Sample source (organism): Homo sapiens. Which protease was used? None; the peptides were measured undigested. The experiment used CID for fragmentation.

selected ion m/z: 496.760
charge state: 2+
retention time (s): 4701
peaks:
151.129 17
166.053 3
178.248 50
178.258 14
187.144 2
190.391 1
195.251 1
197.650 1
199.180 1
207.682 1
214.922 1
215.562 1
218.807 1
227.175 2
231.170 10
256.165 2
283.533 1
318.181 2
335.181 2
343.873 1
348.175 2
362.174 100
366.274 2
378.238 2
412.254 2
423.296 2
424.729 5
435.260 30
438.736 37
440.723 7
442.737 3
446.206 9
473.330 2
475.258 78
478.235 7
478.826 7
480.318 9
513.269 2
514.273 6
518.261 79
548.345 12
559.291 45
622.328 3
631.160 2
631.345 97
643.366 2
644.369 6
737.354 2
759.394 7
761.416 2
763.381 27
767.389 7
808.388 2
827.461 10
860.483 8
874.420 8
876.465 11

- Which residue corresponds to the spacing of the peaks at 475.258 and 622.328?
  Gap 147.070: phenylalanine (F), residue mass 147.068.

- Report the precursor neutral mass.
  From (m/z − 1.00728) × 2 we get 991.505 Da.

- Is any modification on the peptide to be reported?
  Yes, specifically oxidation on M9.

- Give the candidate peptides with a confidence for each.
  ALADFLPVM[+15.9949]
Chance of being right: 0.99

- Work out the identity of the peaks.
  166.053 (y1) | 362.174 (y3) | 475.258 (y4) | 622.328 (y5) | 737.354 (y6) | 808.388 (y7) | 256.165 (b3) | 518.261 (b5) | 631.345 (b6) | 827.461 (b8)
Likely also present: AQM[+15.9949]VIGFLV/2 at m/z 497.28, with 231.170 (y2) | 378.238 (y3) | 435.260 (y4) | 446.206 (b4) | 548.345 (y5) | 559.291 (b5) | 763.381 (b7) | 876.465 (b8)